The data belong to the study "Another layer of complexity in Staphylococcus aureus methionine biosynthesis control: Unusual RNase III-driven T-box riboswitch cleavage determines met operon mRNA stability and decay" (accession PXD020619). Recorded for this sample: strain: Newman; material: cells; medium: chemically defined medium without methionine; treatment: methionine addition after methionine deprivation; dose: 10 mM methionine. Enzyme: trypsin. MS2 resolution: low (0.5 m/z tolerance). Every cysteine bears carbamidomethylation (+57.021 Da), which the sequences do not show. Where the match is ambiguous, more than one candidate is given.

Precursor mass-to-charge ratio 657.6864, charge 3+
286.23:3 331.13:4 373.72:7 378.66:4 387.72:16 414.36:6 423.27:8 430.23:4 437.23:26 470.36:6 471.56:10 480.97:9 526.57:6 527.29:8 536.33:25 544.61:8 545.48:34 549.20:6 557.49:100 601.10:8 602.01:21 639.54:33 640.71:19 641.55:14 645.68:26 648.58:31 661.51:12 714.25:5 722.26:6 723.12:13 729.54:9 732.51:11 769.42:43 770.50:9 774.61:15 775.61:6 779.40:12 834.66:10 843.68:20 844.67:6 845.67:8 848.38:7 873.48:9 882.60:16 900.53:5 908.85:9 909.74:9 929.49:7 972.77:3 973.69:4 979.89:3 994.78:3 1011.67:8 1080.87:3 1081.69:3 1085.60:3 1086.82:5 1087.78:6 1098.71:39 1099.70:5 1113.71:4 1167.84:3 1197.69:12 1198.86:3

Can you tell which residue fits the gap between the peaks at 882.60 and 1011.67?
The difference is 129.07, which corresponds to glutamate (E), residue mass 129.04.

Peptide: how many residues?
The peptide is 16 residues long.

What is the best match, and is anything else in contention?
ELR(+10)DHIVSEIQNLQMK(+8)
Probability: 99%

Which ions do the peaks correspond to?
286.23 is y(2), 387.72 is b(6)++, 414.36 is y(3), 437.23 is b(7)++, 480.97 is b(8)++, 527.29 is y(4), 536.33 is b(9)-H2O++, 545.48 is b(9)++, 602.01 is b(10)++, 661.51 is b(5), 723.12 is b(12)++, 769.42 is y(6), 770.50 is y(6) iso1, 774.61 is b(6), 775.61 is b(6) iso1, 779.40 is b(13)++, 834.66 is b(14)-H2O++, 843.68 is b(14)++, 845.67 is a(7), 873.48 is b(7), 882.60 is y(7), 1011.67 is y(8), 1081.69 is y(9)-NH3, 1098.71 is y(9), 1099.70 is y(9) iso1, 1197.69 is y(10), 1198.86 is y(10) iso1

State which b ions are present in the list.
b5, b6, b7, b8, b9, b10, b12, b13 and b14.